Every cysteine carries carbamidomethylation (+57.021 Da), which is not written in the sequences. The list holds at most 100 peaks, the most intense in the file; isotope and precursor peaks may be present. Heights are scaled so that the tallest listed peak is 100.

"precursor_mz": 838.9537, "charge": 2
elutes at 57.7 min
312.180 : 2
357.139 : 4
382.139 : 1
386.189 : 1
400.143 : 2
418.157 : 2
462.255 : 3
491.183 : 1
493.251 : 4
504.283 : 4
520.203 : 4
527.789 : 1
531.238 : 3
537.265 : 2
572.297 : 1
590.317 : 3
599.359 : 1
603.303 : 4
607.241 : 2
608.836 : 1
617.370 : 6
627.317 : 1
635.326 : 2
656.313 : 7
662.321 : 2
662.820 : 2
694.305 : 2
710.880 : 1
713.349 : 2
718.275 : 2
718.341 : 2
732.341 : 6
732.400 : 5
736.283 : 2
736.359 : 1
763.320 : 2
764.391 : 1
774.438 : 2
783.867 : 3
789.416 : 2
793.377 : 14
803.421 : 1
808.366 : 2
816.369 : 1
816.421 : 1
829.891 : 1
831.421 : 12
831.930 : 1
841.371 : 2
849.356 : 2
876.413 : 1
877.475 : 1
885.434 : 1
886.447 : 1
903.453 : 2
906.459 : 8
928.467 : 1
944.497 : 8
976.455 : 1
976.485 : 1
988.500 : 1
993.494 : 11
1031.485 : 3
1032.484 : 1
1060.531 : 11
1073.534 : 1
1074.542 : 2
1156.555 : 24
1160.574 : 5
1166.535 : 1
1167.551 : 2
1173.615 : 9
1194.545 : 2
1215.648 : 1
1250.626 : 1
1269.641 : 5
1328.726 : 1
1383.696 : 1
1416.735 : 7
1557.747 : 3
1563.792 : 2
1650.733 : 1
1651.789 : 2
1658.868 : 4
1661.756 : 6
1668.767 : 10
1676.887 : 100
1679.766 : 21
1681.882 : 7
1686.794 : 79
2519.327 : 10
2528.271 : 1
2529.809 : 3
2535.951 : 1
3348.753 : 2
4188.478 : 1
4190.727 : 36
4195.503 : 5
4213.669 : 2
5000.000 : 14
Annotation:
y4 462.255
y5 590.317
y7 774.438
y10 1060.531
y11 1173.615
y13 1416.735
b4 504.283
b5 617.370
b6 732.400
b7 789.416
b8 903.453
b11 1215.648
b12 1328.726
b5-H2O 599.359
p 1676.887
Ranking:
* LFDKIDGNALQLDSK (0.90)
PTMs: none
Chemical formula: C74H121N19O25
Intensity explained: 28%
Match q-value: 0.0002
Measured neutral mass: 1675.893 Da
Order not shown by the fragments: L1-F2, D3-K4, A9-L10, D13-K15

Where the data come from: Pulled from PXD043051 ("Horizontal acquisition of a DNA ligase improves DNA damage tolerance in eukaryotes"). Taxon: Adineta vaga. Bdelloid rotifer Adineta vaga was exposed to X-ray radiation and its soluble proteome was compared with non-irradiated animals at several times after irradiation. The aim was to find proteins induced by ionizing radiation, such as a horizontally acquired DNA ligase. Experimental condition: material: whole animal soluble protein extract. The digest was prepared with trypsin. Data acquired on timsTOF Pro.